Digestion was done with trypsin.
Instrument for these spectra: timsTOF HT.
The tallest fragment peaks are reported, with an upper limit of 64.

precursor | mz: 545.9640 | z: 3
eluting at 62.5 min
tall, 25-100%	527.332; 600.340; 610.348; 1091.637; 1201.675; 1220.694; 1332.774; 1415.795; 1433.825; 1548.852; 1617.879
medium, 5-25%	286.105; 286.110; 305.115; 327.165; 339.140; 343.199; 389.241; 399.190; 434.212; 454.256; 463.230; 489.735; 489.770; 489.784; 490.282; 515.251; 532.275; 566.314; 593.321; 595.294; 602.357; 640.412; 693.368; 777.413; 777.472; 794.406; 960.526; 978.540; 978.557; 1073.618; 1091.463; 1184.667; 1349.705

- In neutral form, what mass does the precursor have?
  The neutral mass is 1634.870 Da, from (m/z − 1.00728) × 3.

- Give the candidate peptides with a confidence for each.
  SDTLQISNHLPLAAR - 99%

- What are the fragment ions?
  y5: 527.33
y6: 640.41
y7: 777.47
y7(2+): 389.24
y9: 978.54
y9(2+): 489.78
y10: 1091.64
y11(2+): 610.35
y12: 1332.77
y13: 1433.83
y14: 1548.85
y9-H2O: 960.53
y10-H2O: 1073.62
y11-H2O: 1201.68
y13-H2O: 1415.80
b3-H2O: 286.11
b4-H2O: 399.19
b9-H2O(2+): 489.74
b11-NH3(2+): 595.29
internal-SNH: 339.14
internal-TLQ: 343.20

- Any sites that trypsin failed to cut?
  Zero.

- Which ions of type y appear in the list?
  y5, y6, y7, y9, y10, y11, y12, y13 and y14.

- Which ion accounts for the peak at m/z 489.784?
  At m/z 489.784 the ion is y9(2+), which denotes the last 9 residues (SNHLPLAAR), charge 2+.

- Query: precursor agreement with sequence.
  Calculated m/z: 545.9653; error: -2.3 ppm.